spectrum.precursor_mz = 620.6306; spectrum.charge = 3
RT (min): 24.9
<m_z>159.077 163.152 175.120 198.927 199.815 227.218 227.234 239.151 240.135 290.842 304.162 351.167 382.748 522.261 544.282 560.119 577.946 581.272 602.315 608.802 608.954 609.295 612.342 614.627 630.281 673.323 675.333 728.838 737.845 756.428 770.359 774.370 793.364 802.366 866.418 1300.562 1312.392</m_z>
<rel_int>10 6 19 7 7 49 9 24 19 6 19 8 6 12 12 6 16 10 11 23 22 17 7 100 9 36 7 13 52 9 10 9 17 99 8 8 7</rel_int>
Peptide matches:
- QKEEEEQQRLEEER, very strong
Monoisotopic mass: 1858.8657 Da
Precursor mass error: +2.3 ppm
Intensity explained: 67%
Organism: Danio rerio
Neutral mass: 1858.870 Da
Stretches of unproven order: Q7-R9, L10-E12
Peak labels: 614.627 = p-H2O^3; 802.366 = y12^2; 737.845 = y11^2; 673.323 = y10^2; 239.151 = b2-H2O; 608.802 = y9^2; 175.120 = y1; 304.162 = y2; 240.135 = b2-NH3; 793.364 = y12-H2O^2; 577.946 = y13^3; 728.838 = y11-H2O^2; 544.282 = y8^2; 770.359 = b12-NH3^2; 866.418 = y13^2; 675.333 = y5

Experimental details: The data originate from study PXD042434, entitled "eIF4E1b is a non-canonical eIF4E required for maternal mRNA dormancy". Sampled organism(s): Danio rerio. For digestion, trypsin was used. Fragmentation type: HCD.